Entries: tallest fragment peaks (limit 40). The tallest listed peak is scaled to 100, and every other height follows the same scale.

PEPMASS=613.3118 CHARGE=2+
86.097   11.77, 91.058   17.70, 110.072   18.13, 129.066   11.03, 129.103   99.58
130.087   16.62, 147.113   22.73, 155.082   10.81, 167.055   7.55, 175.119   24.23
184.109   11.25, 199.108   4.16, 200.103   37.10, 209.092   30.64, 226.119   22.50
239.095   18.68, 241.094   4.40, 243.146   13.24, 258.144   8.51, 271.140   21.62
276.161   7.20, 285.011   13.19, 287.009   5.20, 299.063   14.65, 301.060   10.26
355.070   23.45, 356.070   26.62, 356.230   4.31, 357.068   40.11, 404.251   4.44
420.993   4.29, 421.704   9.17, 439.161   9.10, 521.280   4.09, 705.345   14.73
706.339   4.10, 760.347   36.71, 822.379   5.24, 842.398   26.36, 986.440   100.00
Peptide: AGAALHDADKEK, almost certain, 99%
Mods: none
Chemical formula: C51H84N16O19
Monoisotopic mass: 1224.6099 Da
Error: -0.7 ppm
Explained intensity: 43%
Bond coverage: 7 of 11
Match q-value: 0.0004
Species: Leishmania mexicana
Measured neutral mass: 1224.609 Da
Labelled peaks:
mz,ion
147.11,y1
404.25,y3
705.35,y6
842.40,y7
421.70,y7²⁺
129.07,b2
200.10,b3
271.14,b4
521.28,b6
822.38,b9
129.10,y1-H2O
130.09,y1-NH3
258.14,y2-H2O
243.15,a4
439.16,HDAD internal
86.10,imm. L/I
110.07,imm. H

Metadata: Source species: Leishmania mexicana MHOM/GT/2001/U1103. Calcium shock and shearing, sucrose gradient centrifugation, 1% octylglucoside soluble/insoluble split; SDS-PAGE lanes cut into eight gel slices, TCEP/iodoacetamide, PNGase F deglycosylation, trypsin digestion, C18 desalting; Ultimate 3000 RSLCnano coupled to Q Exactive Orbitrap. Experimental condition: run type: fraction series; time: promastigote stage; material: deflagellated cell bodies; extract: detergent-soluble (1% octylglucoside supernatant); fraction: gel slice 3. The digesting enzyme was trypsin. The data come from Q Exactive.